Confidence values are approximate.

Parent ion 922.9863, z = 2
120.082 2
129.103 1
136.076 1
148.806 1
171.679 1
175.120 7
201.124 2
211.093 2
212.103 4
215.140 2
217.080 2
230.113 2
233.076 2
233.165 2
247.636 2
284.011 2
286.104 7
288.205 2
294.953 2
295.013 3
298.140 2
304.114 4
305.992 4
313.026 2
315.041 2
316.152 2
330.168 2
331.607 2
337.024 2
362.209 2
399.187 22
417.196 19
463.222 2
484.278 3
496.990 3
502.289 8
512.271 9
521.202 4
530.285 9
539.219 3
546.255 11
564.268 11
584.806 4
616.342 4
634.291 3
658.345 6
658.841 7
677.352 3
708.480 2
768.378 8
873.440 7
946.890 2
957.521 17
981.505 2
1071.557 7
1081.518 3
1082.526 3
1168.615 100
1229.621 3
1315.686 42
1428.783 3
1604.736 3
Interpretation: ISDTIFPNPMLQEAIR (99%)
Modified residues: none
Precursor error: +4.2 ppm
Matched intensity: 74%
Cleavages seen: 10 of 15
Protein: Baculoviral IAP repeat-containing protein 8 (BIRC8, Q96P09)
Location: 105-120
Observed mass: 1843.958 Da
Interpreted peaks:
120.082 2 imm. F
129.103 1 unknown
136.076 1 unknown
148.806 1 unknown
171.679 1 unknown
175.120 7 y1
201.124 2 b2
211.093 2 unknown
212.103 4 int PN
215.140 2 int TI
217.080 2 int DT
230.113 2 unknown
233.076 2 unknown
233.165 2 unknown
247.636 2 unknown
284.011 2 unknown
286.104 7 int SDT-H2O
288.205 2 y2
294.953 2 unknown
295.013 3 unknown
298.140 2 b3-H2O
304.114 4 int SDT
305.992 4 unknown
313.026 2 unknown
315.041 2 unknown
316.152 2 b3
330.168 2 int DTI
331.607 2 unknown
337.024 2 unknown
362.209 2 int TIF
399.187 22 b4-H2O
417.196 19 b4
463.222 2 unknown
484.278 3 unknown
496.990 3 unknown
502.289 8 a5
512.271 9 b5-H2O
521.202 4 unknown
530.285 9 b5
539.219 3 unknown
546.255 11 unknown
564.268 11 unknown
584.806 4 y10^2+
616.342 4 y5
634.291 3 unknown
658.345 6 y11^2+
658.841 7 y11^2+ 13C
677.352 3 b6
708.480 2 unknown
768.378 8 unknown
873.440 7 unknown
946.890 2 unknown
957.521 17 y8
981.505 2 unknown
1071.557 7 y9
1081.518 3 unknown
1082.526 3 unknown
1168.615 100 y10
1229.621 3 b11
1315.686 42 y11
1428.783 3 y12
1604.736 3 unknown

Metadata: Sampled organism(s): Homo sapiens. Proteolysis: trypsin. The fragmentation method was HCD.